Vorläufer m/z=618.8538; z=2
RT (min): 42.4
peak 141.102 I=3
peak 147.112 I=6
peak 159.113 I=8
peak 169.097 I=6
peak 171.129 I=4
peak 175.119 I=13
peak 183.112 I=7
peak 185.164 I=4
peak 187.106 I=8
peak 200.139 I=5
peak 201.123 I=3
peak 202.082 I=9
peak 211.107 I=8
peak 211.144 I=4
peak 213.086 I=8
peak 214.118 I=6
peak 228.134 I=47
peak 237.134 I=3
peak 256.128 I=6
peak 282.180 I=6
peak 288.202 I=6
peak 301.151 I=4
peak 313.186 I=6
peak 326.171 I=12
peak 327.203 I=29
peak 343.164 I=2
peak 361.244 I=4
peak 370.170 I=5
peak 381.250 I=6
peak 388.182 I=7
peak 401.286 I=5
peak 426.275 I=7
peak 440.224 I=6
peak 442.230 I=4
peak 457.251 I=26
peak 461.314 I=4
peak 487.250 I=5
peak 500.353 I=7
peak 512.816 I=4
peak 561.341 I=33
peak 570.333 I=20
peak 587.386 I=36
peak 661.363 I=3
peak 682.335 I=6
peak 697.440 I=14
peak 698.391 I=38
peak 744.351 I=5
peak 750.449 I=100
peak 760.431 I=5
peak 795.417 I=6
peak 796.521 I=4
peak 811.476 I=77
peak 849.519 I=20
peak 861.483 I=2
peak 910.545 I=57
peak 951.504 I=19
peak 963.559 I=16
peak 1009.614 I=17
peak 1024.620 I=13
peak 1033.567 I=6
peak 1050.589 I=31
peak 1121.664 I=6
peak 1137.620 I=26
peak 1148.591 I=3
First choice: VSSNVYSVLLR
Confidence: very high, 99%
Formula: C55H93N15O17
Precursor mass error: +4.6 ppm
Matched intensity: 36%
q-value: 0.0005
Neutral mass: 1235.693 Da
Ions assigned:
y6: 750.45
y5: 587.39
y9: 1050.59
y10: 1137.62
y7: 849.52
y8: 963.56
y1: 175.12
b2: 187.11
a2: 159.11
b4: 388.18
y4: 500.35
y9-NH3: 1033.57
b3-H2O: 256.13
y2: 288.20
b2-H2O: 169.10
y3: 401.29
b4-H2O: 370.17
b5: 487.25
int. SNV: 301.15

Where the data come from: Sample species: Arabidopsis thaliana. The protease here was trypsin.